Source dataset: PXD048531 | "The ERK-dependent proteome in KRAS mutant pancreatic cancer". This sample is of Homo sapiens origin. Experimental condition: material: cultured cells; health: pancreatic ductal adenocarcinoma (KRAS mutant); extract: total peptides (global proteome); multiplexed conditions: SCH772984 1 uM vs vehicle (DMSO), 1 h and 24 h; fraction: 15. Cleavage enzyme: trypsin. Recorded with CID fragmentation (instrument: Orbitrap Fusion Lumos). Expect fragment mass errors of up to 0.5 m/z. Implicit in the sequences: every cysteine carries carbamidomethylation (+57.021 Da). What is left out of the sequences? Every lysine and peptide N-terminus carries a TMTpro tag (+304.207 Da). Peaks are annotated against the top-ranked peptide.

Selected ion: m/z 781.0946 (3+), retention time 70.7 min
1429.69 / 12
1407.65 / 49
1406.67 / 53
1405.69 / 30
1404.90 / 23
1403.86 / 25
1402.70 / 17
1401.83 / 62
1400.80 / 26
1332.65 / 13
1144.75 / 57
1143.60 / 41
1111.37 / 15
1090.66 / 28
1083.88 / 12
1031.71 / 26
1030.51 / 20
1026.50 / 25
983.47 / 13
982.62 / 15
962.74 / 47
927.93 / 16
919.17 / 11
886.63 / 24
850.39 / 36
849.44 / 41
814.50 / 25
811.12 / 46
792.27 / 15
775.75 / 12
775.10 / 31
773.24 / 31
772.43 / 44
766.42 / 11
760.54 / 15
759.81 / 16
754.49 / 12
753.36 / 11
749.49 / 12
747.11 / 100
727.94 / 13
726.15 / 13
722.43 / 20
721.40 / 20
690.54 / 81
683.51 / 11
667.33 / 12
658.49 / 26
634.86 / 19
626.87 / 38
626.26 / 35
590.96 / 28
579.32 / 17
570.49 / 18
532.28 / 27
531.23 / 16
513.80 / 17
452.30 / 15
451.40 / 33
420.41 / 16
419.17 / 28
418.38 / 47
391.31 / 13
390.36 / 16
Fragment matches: y6 (721.40), y7 +A (792.27), y8 +G (849.44), y9 +L (962.74), y10 +Q (1090.66), y13(2+) +PGA (658.49), y15 +GG (1429.69), y19(2+) (886.63), b2 +QH (570.49), b3 +L (683.51), b8 (1026.50), b8(2+) (513.80), b10(2+) +PG (590.96), b11(2+) +A (626.26), b12(2+) +Q (690.54), b13(2+) +L (747.11), b15(2+) +GA (811.12), b17(2+) +SF (927.93), b4-H2O (722.43), b17-H2O(2+) (919.17)
Proposed sequence: QHLGATGGPGAQLGASFLQAR - 0.99
Formula: C96[13C]7H166N30[15N]2O30 | Calculated mass: 2340.2623 Da | Precursor error: -0.1 ppm | Share of listed intensity explained: 37% | Cleavages seen: 11 of 20 | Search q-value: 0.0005 | Measured neutral mass: 2340.262 Da | Residues whose order the peaks leave open: Q1-H2, G4-T6, P9-G10, S16-F17, L18-R21